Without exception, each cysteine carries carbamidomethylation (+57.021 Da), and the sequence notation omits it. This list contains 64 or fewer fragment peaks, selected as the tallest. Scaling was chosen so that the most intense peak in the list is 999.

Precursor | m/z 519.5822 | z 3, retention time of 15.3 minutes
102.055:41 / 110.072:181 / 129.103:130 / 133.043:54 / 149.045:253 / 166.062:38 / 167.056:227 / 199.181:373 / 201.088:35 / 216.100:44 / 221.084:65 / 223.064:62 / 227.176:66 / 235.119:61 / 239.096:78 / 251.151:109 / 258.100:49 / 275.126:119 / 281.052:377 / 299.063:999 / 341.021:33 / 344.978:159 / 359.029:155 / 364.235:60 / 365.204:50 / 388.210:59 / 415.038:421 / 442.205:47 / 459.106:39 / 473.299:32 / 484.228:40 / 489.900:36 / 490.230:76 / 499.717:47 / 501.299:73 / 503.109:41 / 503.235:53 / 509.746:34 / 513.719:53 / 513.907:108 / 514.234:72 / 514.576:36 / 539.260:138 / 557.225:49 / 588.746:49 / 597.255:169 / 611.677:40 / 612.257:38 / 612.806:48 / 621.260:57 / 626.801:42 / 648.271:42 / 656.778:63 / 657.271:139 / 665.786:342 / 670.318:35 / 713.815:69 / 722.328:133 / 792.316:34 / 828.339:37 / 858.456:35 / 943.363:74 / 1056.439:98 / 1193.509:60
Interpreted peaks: immonium E (102.055), immonium H (110.072), immonium C(cam) (133.043), a2 (199.181), y2-17 (201.088), b2 (227.176), b4^2 (251.151), b3 (364.235), b6^2 (365.204), int. IHH (388.210), y4 (442.205), a4 (473.299), b4 (501.299), int. HHLD (503.235), b8^2 (509.746), parent-17^3 (513.907), y5 (539.260), y10-17^2 (588.746), y10^2 (597.255), b10^2 (626.801), y11-18^2 (656.778), y11-17^2 (657.271), y11^2 (665.786), b11^2 (670.318), y12-17^2 (713.815), y12^2 (722.328), y7 (828.339), b7 (858.456), y8 (943.363), y9 (1056.439), y10 (1193.509)
Call: IIHHLDECPHSQA
Chance of being right: 0.99
Molecular formula: C66H101N21O21S | Bonds covered: 11 of 12 | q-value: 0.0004 | Taxon: Homo sapiens | Precursor neutral mass: 1555.725 Da

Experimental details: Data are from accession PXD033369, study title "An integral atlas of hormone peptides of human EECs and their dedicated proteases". The sample originates from Homo sapiens. Conditions of this sample: genotype: wild type. These are peptides measured without any protease digest. MS used: Orbitrap Exploris 480.